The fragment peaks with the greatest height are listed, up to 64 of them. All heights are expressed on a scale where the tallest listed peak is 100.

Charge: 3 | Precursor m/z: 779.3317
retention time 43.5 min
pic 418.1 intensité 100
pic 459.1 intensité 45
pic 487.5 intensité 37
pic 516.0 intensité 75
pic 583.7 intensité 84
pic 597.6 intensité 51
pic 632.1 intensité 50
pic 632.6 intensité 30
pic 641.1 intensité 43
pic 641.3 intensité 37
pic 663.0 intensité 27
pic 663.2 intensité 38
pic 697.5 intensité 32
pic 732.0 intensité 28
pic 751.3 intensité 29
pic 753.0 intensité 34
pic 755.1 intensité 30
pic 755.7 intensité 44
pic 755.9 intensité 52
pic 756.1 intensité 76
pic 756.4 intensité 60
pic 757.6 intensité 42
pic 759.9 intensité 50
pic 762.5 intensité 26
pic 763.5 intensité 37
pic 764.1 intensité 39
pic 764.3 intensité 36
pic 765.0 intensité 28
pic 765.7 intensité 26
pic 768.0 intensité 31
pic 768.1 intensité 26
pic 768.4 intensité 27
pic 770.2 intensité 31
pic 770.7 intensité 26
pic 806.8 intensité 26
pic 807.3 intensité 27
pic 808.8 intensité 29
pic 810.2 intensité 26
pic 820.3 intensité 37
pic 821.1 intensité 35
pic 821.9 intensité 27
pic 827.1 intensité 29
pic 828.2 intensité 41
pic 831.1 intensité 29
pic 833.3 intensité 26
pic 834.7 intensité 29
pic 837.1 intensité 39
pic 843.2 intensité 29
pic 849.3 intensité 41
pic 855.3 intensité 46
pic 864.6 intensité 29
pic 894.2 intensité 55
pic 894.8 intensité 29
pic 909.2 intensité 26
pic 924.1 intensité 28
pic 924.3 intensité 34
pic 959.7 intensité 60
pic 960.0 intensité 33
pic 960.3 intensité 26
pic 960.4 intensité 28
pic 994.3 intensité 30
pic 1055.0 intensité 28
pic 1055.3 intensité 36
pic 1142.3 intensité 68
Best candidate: [TMTpro]-GGHMDDGGYSMNFNMS[Dehydrated]SSR
Confidence: 55%
Other candidates: [TMTpro]-GGHMDDGGYSMNFNMSS[Dehydrated]SR [15%]; [TMTpro]-GGHMDDGGYSMNFNMSSS[Dehydrated]R [15%]
The doubt is over which residue is modified.
Precursor neutral mass: 2334.973 Da
Assigned peaks, assuming the first: 418.1: y4+, 459.1: b6++, 597.6: b9++, 641.1: b10++, 663.2: y6+, 764.1: b12++, 768.0: y14++, 810.2: y7+, 837.1: b13++, 894.2: b14++, 924.3: y8+, 960.0: b15++, 994.3: b16++, 1055.3: y9+, 1142.3: y10+

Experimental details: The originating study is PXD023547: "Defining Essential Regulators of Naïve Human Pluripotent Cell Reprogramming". Source organism: Homo sapiens. Sample details: material: pluripotent stem cell chromatin; extract: anti-PCGF3+5 chromatin immunoprecipitation (RIME). Digestion: trypsin. MS/MS on Orbitrap Fusion Lumos, fragmentation by CID. Low-resolution MS/MS; allow 0.5 m/z on fragment masses.